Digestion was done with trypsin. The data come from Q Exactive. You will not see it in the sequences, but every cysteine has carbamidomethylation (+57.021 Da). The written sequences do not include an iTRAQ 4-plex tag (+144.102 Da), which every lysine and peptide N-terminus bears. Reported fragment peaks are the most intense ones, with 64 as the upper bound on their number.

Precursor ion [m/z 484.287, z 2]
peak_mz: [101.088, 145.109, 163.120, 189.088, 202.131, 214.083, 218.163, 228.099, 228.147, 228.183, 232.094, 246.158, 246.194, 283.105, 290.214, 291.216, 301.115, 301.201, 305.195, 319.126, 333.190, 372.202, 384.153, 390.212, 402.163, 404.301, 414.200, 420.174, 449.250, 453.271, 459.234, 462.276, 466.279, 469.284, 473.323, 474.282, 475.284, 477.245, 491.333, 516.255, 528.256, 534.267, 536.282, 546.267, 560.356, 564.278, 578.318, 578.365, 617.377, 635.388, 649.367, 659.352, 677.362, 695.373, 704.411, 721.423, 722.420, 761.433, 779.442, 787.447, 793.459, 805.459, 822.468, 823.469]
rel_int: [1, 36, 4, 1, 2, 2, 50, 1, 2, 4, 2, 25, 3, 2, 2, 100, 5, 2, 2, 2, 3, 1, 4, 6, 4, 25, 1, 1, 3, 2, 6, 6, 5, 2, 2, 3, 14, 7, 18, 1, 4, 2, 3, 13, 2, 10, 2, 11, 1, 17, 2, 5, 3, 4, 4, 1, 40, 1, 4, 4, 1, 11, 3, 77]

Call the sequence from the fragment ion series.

The neutral mass is 966.559 Da for the 2+ precursor at m/z 484.287.

For the y series, read from the C-terminus and start from water plus a proton (19.018):
y1 291.216: +272.198 = K(+144.10)
y2 404.301: +113.085 = L/I
y3 491.333: +87.032 = S
y4 578.365: +87.032 = S
y5 635.388: +57.023 = G
y6 722.420: +87.032 = S
From the last y ion to the intact peptide (MH+): 245.15 = T with the terminal +144.10

Beginning at a proton (1.007), read the b ions from the N-terminus:
b1 246.158: +245.151 = T with the terminal +144.10
b2 333.190: +87.032 = S
b3 390.212: +57.022 = G
b4 477.245: +87.033 = S
b5 564.278: +87.033 = S
b6 677.362: +113.084 = L/I
What is left from the last b ion to MH+ less water: 272.19 = K(+144.10)

Match = TSGSSIK, mass (calc.) = 966.559 Da. Telling L from I takes more than these masses.

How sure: high
Ions assigned: 145.11 (whole tag), 214.08 (internal SGS-18), 218.16 (a1), 232.09 (internal SGS), 246.16 (b1), 291.22 (y1), 305.20 (a2), 319.13 (internal SGSS), 333.19 (b2), 372.20 (b3-18), 390.21 (b3), 404.30 (y2), 449.25 (a4), 459.23 (b4-18), 473.32 (y3-18), 475.28 (precursor-18^2+), 477.25 (b4), 491.33 (y3), 536.28 (a5), 546.27 (b5-18), 560.36 (y4-18), 564.28 (b5), 578.37 (y4), 617.38 (y5-18), 635.39 (y5), 649.37 (a6), 659.35 (b6-18), 677.36 (b6), 704.41 (y6-18), 722.42 (y6)